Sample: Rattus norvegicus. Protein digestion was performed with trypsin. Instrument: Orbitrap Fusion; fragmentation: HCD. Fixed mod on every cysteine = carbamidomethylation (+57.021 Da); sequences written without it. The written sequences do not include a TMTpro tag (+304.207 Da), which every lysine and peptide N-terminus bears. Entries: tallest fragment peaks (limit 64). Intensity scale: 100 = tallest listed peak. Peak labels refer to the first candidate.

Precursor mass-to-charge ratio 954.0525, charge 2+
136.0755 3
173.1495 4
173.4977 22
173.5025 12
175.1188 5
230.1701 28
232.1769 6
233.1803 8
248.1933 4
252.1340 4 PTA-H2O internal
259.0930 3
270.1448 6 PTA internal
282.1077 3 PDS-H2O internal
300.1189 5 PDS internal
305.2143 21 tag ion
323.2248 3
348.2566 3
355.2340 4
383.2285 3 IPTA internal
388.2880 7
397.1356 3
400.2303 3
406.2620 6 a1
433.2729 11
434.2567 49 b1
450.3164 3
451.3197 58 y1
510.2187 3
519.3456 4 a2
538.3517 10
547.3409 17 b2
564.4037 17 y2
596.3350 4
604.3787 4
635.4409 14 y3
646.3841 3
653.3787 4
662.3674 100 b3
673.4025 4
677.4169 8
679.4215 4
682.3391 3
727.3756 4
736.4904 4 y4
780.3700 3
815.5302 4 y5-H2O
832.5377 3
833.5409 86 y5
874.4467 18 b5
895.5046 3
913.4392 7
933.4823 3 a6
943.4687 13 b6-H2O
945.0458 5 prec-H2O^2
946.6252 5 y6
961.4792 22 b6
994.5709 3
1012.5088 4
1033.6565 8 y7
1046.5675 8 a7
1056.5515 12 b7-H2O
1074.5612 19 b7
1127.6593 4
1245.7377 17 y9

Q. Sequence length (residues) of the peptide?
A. The peptide is 12 residues long.

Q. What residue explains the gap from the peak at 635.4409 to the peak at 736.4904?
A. They sit 101.0495 apart, and that matches threonine (T) (residue mass 101.0477).

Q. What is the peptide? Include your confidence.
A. EIDPDSIPTAIK, probability 99%